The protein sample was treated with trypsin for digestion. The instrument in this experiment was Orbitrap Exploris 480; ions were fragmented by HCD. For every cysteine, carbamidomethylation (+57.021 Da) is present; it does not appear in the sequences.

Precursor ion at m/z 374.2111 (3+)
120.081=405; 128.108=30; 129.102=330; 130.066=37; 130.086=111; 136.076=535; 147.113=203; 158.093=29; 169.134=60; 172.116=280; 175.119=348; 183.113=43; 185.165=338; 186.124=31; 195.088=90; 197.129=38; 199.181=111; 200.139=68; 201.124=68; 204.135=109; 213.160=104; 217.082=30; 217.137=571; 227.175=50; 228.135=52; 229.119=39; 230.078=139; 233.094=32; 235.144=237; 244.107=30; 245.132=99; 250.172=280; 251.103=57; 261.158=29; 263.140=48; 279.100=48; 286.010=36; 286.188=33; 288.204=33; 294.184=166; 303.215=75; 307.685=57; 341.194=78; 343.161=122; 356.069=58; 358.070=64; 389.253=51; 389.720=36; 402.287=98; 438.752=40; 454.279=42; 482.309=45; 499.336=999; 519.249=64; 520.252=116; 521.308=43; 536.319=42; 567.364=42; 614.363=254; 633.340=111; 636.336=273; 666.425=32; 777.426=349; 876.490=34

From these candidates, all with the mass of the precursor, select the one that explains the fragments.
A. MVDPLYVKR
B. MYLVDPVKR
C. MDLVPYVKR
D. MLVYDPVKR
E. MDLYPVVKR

Option D: MLVYDPVKR. The counts of b and y ions that match are 3 for A, 7 for B, 3 for C, 11 for D and 3 for E.

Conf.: high, 99%
Interpreted peaks: y4 499.336 | a2 217.137 | imm Y 136.076 | y6 777.426 | y1 175.119 | int. LV-CO 185.165 | y4++ 250.172 | y5 614.363 | int. VY-CO 235.144 | int. LV 213.160 | b2 245.132 | y3 402.287 | y2 303.215 | int. PV-CO 169.134 | y5++ 307.685 | int. YD-CO 251.103 | int. YD 279.100 | int. VY 263.140 | y4-NH3 482.309 | y7++ 438.752 | int. PV 197.129 | y7 876.490 | y2-NH3 286.188 | y1-NH3 158.093